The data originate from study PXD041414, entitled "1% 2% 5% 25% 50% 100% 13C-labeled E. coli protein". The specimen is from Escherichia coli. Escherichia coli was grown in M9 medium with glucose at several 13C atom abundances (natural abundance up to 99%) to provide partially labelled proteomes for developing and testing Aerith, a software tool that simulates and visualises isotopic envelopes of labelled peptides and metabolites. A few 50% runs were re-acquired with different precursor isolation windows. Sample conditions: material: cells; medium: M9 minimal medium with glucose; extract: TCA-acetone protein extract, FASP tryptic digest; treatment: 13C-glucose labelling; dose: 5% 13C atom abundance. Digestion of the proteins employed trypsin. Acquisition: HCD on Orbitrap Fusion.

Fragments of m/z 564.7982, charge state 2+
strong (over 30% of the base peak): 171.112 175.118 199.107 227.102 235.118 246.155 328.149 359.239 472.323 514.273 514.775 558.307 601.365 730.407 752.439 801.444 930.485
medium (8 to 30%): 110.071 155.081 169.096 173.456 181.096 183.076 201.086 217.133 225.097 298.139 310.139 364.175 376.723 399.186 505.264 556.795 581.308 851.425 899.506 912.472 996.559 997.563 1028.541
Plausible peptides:
1. TPEAEEIIAR: 0.99
Modified residues: none
Calculated monoisotopic mass: 1127.5823 Da
Matched intensity: 71%
Source protein: 3-dehydroquinate dehydratase (aroD, Q8X5X7)
Location: 148-157
Protein's organism: Escherichia coli
Residues the ladder does not order: none
Fragment ions: 514.775 -> y9(2+) M+1, 514.273 -> y9(2+), 199.107 -> b2, 801.444 -> y7, 171.112 -> a2, 930.485 -> y8, 730.407 -> y6, 227.102 -> PE internal, 328.149 -> b3, 601.365 -> y5, 359.239 -> y3, 472.323 -> y4, 175.118 -> y1, 246.155 -> y2, 399.186 -> b4, 310.139 -> b3-H2O, 201.086 -> EA internal, 298.139 -> PEA internal, 912.472 -> y8-H2O, 505.264 -> y9-H2O(2+), 181.096 -> b2-H2O, 183.076 -> EA-H2O internal